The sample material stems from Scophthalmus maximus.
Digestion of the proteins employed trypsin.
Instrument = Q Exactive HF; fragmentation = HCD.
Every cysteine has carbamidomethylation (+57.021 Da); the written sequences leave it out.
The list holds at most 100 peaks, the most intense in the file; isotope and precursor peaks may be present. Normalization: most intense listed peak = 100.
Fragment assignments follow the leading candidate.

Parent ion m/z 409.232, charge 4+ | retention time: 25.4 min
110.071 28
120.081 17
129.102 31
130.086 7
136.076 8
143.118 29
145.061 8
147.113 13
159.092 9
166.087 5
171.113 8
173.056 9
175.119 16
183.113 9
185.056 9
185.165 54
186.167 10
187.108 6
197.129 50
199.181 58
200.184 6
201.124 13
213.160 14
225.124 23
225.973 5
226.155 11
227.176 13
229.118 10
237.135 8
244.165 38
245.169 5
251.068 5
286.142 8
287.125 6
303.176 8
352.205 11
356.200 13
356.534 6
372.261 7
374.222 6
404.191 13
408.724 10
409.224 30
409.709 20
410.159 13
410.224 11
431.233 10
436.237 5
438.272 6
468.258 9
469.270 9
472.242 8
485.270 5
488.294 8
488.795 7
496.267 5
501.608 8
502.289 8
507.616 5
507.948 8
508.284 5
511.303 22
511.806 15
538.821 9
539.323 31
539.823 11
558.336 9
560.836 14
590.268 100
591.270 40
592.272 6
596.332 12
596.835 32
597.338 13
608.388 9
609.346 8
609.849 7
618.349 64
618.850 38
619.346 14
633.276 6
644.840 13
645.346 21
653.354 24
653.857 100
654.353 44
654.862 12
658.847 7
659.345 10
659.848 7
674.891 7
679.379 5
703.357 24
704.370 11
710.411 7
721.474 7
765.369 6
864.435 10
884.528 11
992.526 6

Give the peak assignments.
147.113 = y(1), 244.165 = y(2), 372.261 = y(3), 608.388 = y(5), 721.474 = y(6), 884.528 = y(7), 511.303 = y(8)^2, 560.836 = y(9)^2, 374.222 = y(9)^3, 618.349 = y(10)^2, 674.891 = y(11)^2, 469.270 = y(12)^3, 352.205 = y(12)^4, 507.616 = y(13)^3, 229.118 = b(2), 286.142 = b(3), 129.102 = y(1)-H2O, 130.086 = y(1)-NH3, 226.155 = y(2)-H2O, 609.346 = y(10)-H2O^2, 201.124 = a(2), 110.071 = Imm-H, 136.076 = Imm-Y, 245.169 = y(2) iso1, 507.948 = y(13)^3 iso1, 508.284 = y(13)^3 iso2, 511.806 = y(8)^2 iso1, 609.849 = y(10)-H2O^2 iso1, 618.850 = y(10)^2 iso1, 619.346 = y(10)^2 iso2

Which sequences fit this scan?
IDGIDVHYLHVKPK
Reliability: very strong, 99%
Competing matches: nothing close